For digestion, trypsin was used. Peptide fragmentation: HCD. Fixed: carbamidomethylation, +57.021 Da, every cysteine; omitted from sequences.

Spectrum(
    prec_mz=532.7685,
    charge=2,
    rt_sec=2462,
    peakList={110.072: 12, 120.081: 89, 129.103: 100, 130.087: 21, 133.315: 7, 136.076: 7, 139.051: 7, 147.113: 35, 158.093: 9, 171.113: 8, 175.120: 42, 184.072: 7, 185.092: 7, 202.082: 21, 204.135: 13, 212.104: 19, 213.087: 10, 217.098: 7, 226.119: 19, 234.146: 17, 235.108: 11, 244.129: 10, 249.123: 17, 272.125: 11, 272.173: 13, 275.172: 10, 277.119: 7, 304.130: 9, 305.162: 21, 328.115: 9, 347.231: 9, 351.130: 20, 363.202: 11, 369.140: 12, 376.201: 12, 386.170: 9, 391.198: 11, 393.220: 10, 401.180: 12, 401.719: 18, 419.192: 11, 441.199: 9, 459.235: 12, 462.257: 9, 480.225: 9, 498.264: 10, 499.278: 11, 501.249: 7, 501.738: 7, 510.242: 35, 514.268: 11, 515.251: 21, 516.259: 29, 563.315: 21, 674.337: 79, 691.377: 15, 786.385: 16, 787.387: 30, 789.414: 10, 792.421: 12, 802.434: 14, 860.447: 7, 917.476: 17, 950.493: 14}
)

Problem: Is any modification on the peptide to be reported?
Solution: No reportable modification.

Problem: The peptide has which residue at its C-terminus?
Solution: Residue: lysine (K).

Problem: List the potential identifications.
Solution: FDKPDDLSK
How sure: 99%
Other contenders: none in contention

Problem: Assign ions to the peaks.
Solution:
120.081	Imm-F
129.103	y1-18
130.087	y1-17
147.113	y1
234.146	y2
235.108	a2
328.115	int(PDD)
347.231	y3
363.202	a3
391.198	b3
401.719	y7^2
441.199	int(PDDL)
459.235	y8^2
462.257	y4
674.337	y6
802.434	y7
Probable second peptide in the scan: LGTTQSISTR (2+), giving b2 171.113, y1 175.120, y5 563.315, y6 691.377, y7 792.421, y9 950.493